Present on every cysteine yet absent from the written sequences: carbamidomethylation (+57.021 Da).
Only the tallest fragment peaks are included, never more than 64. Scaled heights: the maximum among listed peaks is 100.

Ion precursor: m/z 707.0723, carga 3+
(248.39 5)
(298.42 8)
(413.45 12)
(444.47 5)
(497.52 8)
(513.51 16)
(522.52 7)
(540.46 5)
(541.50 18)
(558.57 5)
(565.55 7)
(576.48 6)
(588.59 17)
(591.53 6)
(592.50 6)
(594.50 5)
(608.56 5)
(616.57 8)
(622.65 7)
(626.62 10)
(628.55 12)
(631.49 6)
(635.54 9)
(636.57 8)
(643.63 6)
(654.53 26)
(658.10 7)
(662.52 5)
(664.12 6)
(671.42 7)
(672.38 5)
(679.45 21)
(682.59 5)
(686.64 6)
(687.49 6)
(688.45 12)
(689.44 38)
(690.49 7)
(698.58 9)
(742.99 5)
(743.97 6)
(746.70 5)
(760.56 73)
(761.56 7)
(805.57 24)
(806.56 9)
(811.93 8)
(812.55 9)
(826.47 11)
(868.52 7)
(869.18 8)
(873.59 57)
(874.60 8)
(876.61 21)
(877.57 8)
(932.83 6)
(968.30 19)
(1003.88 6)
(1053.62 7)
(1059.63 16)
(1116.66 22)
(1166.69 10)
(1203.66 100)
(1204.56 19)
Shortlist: {"IAAQLMKPNYLAGLLDLFK": 0.99}
Modifications: none | Elemental formula: C100H163N23O25S | Calculated monoisotopic mass: 2118.1911 Da | Precursor mass error: +1.9 ppm | Intensity explained: 21% | Bonds covered: 12 of 18 | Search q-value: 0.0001 | Protein: Uncharacterized protein (CHLRE_17g701300v5, A0A2K3CNZ4) | Residues: 136-154 | Order taken from the database: P8-L11, D16-K19
Fragment ions:
ion	m/z
y(7)	805.57
y(8)	876.61
y(17)(2+)	968.30
b(6)	628.55
y(5)	635.54
y(7) 13C	806.56
b(5)	497.52
y(14)(2+)	811.93
y(8) 13C	877.57
b(12)(2+)	658.10
y(15)(2+)	868.52
y(4)	522.52
b(11)(2+)	622.65
y(16)(2+)	932.83
b(13)(2+)	686.64
y(18)(2+)	1003.88
y(12)(2+)	682.59
y(13)(2+)	746.70
b(14)(2+)	742.99

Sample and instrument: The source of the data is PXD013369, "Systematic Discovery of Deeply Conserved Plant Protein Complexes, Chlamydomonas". The sample was taken from Chlamydomonas reinhardtii. Experimental condition: run type: fraction series; material: whole cells; fraction: 50. The digest was prepared with trypsin. The fragments were produced by CID. Expect fragment mass errors of up to 0.5 m/z.